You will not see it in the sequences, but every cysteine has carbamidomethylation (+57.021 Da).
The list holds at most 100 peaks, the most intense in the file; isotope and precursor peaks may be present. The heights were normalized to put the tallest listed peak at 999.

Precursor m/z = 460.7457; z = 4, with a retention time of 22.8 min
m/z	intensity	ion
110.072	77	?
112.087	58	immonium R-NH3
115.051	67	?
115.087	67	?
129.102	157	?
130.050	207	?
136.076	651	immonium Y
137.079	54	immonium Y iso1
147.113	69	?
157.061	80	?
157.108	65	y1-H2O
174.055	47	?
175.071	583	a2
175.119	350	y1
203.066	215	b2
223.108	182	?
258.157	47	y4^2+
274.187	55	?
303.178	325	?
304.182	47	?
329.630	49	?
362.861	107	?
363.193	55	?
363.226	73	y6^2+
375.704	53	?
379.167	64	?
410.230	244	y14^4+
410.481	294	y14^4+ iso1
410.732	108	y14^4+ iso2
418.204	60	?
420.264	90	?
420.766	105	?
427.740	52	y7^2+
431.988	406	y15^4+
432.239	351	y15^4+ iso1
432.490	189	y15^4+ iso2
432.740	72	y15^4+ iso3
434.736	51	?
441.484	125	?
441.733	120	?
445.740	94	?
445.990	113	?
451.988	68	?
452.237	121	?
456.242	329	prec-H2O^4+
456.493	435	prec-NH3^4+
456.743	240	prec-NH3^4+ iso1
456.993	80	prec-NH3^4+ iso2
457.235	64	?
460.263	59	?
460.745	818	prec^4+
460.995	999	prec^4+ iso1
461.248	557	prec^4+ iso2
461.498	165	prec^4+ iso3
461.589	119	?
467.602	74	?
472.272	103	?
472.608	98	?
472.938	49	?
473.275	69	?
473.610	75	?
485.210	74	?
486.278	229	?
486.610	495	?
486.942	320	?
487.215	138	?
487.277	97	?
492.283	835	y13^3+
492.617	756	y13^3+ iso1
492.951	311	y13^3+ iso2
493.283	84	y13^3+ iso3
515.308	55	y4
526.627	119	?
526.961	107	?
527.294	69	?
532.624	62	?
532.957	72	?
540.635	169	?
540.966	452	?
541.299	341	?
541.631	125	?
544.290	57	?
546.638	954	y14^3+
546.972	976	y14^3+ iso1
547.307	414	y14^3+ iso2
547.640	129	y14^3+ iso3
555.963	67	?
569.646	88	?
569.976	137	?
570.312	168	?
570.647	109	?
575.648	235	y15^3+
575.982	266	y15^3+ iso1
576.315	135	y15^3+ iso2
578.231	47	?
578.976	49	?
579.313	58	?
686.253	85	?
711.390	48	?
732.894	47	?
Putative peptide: DSYGGPPRREPLPSRR [probable]
Modified residues: none
Formula: C78H126N28O24
Precursor error: +2.0 ppm
Backbone bonds with an ion: 7 of 15
Observed mass: 1838.954 Da

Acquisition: Origin (species): Homo sapiens. Conditions of this sample: strain: HEK293T; medium: DMEM with 10% fetal calf serum and 2 mM glutamine; method: Q Exactive, HCD, label-free. The protease used was trypsin. Note that fragmentation was by HCD.